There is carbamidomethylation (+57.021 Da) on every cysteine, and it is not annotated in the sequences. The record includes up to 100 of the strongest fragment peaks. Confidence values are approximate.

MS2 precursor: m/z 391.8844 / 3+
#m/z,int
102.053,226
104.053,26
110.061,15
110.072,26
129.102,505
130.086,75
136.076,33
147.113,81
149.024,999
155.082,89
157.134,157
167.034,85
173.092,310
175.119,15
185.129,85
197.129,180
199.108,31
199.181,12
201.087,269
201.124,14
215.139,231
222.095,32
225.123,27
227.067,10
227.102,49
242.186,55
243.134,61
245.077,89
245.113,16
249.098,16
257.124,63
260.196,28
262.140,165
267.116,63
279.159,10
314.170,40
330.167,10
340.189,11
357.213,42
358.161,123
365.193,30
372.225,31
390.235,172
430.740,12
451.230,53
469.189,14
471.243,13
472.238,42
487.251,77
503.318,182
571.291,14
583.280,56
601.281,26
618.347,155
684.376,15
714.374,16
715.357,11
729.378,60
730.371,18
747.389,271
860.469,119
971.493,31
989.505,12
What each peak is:
y1 +K: 147.113
y2 +D: 262.140
y3 +K: 390.235
y4 +L: 503.318
y5 +D: 618.347
y6 +E: 747.389
y7 +I: 860.469
y7^2: 430.740
y8 +E: 989.505
b2 +IA: 185.129
b3 +E: 314.170
y1-H2O: 129.102
y1-NH3: 130.086
y2-NH3: 245.113
y3-H2O: 372.225
y6-H2O: 729.378
y6-NH3: 730.371
y6-H2O^2: 365.193
a2: 157.134
int DLK: 357.213
int IED: 358.161
int IEDL: 471.243
int DLKD: 472.238
Proposed peptide: IAEIEDLKDK (0.99)
Modifications: none
Formula: C51H88N12O19
Explained intensity: 41%
Bond coverage: 8 of 9
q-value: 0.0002
From protein: Rhodanese-like protein (TPE_1762, S6A497)
Position in protein: 50-59
Neutral mass: 1172.631 Da

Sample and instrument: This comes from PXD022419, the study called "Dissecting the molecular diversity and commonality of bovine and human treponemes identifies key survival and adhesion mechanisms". Recorded for this sample: organism: Treponema pedis; material: cell pellet. Protease for the digest: trypsin. Tandem mass spectra were obtained on Q Exactive.